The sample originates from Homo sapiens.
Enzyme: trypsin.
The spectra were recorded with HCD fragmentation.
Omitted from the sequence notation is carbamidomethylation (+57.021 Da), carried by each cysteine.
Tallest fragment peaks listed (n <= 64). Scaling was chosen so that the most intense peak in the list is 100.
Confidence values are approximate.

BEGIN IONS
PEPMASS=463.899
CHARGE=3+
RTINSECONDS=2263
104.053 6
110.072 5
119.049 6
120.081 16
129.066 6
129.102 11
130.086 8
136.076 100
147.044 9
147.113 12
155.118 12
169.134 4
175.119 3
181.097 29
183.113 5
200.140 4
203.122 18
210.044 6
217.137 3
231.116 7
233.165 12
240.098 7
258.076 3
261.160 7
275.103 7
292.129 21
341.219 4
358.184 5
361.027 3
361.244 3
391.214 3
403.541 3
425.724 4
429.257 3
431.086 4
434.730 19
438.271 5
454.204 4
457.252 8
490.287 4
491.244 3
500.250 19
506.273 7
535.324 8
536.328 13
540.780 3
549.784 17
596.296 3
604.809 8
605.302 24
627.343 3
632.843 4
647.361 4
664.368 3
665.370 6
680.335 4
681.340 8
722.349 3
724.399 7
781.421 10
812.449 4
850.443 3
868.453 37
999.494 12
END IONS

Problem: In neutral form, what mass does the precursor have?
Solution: 1388.675 Da, the result of (m/z minus 1.00728) times 3.

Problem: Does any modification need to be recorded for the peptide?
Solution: No reportable modification.

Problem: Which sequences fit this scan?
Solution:
  YQVMSGPHETLK (0.99)

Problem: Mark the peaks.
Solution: Imm-M 104.053, Imm-H 110.072, y1-H2O 129.102, y1-NH3 130.086, Imm-Y 136.076, y1 147.113, internal VM-CO 203.122, internal VM 231.116, b2-NH3 275.103, b2 292.129, y3 361.244, y7++ 391.214, y8-H2O++ 425.724, y8++ 434.730, y4 490.287, y9-H2O++ 491.244, y9++ 500.250, y10-H2O++ 540.780, y10++ 549.784, y11-H2O++ 604.809, y11-NH3++ 605.302, y5 627.343, y6 724.399, y7 781.421, y8-H2O 850.443, y8 868.453, y9 999.494

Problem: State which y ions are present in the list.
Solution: y1, y3, y4, y5, y6, y7, y8, y9 and y10.

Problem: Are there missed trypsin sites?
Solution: None.